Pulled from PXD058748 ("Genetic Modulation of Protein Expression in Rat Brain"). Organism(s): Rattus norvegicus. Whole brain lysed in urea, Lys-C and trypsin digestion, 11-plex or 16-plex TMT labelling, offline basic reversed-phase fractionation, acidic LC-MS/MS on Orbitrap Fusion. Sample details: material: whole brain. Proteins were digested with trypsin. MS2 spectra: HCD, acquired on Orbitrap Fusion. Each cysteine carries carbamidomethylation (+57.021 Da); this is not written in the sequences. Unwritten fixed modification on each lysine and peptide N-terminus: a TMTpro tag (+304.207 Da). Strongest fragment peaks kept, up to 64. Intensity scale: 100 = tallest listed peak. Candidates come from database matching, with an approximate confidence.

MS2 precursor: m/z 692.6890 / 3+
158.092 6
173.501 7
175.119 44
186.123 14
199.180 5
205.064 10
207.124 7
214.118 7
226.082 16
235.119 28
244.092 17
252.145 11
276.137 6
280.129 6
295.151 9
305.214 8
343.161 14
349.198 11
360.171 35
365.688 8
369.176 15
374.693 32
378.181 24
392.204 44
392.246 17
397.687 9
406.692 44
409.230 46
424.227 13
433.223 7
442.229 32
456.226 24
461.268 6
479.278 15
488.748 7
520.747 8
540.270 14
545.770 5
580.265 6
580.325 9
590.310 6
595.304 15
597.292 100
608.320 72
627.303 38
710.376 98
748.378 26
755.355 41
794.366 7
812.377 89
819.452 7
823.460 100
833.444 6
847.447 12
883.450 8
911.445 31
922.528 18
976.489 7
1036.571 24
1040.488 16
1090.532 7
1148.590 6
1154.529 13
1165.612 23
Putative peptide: SSEM[Oxidation]GVENVILGMPHR (99%)
Modified residues: oxidation on M4 | Chemical formula: C81[13C]7H147N23[15N]2O28S2 | Calculated mass: 2075.0464 Da | Share of listed intensity explained: 76% | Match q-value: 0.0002 | Organism: Rattus norvegicus | Neutral mass: 2075.045 Da | Order not fixed by the main ion series: P14-H15
Peak identities:
mz,ion
158.092,y1-17
175.119,y1
186.123,internal NV-28
205.064,internal M[Oxidation]G
207.124,internal PH-28
214.118,internal NV
226.082,internal EN-18
235.119,internal PH
244.092,internal EN
295.151,y2-17
305.214,cleaved tag
343.161,internal VEN
392.204,y3-17
392.246,b1
409.230,y3
442.229,internal VENV
461.268,b2-18
479.278,b2
540.270,y4
580.265,y5-17
580.325,a3
590.310,b3-18
597.292,y5
608.320,b3
710.376,y6
748.378,b5-64
755.355,b4
794.366,b5-18
812.377,b5
823.460,y7
847.447,b6-64
883.450,a6
911.445,b6
922.528,y8
976.489,b7-64
1036.571,y9
1040.488,b7
1090.532,b8-64
1148.590,y10-17
1154.529,b8
1165.612,y10